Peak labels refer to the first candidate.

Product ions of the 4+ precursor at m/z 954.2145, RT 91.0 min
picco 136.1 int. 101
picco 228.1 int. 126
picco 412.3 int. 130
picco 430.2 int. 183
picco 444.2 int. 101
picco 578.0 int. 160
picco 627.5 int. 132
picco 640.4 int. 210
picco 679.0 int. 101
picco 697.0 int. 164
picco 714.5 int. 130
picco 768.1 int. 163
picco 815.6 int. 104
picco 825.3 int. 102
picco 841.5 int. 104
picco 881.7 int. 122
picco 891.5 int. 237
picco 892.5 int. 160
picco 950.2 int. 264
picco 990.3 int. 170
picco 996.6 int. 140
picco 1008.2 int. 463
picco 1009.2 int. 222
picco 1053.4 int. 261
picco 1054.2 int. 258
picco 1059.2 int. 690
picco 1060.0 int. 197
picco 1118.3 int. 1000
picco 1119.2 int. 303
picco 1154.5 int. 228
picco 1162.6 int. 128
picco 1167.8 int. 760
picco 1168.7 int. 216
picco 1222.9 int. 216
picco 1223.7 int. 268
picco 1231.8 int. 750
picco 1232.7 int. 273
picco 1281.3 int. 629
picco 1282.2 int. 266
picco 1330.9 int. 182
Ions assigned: 1162.6 [y10], 768.1 [y13++], 1118.3 [y19++], 1167.8 [y20++], 1231.8 [y21++], 1281.3 [y22++], 1330.9 [y23++], 1059.2 [y29+++], 430.2 [b5], 640.4 [b7], 1154.5 [b13], 578.0 [b13++], 412.3 [b5-H2O], 627.5 [b14++ or y5-H2O]
Proposed peptide: VTTGAPIPCGADAVVQVEDTELIRESDDGTEELEVR, highly likely, 90%
Modified residues: none
Error: +0.7 ppm
Intensity explained: 51%
Backbone bonds with an ion: 9 of 35
From protein: Gephyrin (Gphn, Q8BUV3)
Protein positions: 444-479
Observed mass: 3812.829 Da
Stretches of unproven order: V1-A5, P6-I7, P8-A13, E18-I23, R24-S26, D27-R36

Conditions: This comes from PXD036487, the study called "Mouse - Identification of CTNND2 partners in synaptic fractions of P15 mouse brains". Sample origin: Mus musculus. The sample: strain: Swiss; material: brain synaptic membrane fraction; time: postnatal day 15. Peptides were produced with trypsin as the protease. Fragmentation was carried out by HCD, with Orbitrap Fusion as the instrument. Low-resolution MS/MS; allow 0.5 m/z on fragment masses.